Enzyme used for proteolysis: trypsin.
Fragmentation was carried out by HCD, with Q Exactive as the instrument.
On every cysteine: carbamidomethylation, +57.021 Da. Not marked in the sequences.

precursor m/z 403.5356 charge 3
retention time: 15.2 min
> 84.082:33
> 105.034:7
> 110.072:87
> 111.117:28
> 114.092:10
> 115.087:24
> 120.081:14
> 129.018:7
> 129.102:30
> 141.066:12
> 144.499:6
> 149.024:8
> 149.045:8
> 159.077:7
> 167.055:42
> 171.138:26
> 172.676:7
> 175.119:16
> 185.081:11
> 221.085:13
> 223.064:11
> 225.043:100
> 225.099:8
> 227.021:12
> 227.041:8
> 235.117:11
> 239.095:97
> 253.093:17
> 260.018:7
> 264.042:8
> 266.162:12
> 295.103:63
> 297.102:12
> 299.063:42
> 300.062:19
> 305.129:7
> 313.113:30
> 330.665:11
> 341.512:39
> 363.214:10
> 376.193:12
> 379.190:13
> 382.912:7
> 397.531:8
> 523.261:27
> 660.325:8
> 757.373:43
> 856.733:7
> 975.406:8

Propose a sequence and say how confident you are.
ADHKPHFNSR - near certain, 99%

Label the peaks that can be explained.
84.082,imm(K-17)
110.072,imm(H)
120.081,imm(F)
159.077,a2
175.119,y1
330.665,y5^2+
341.512,y8^3+
363.214,int(HKP)
376.193,y3
379.190,y6^2+
397.531,prec-18^3+
523.261,y4
660.325,y5
757.373,y6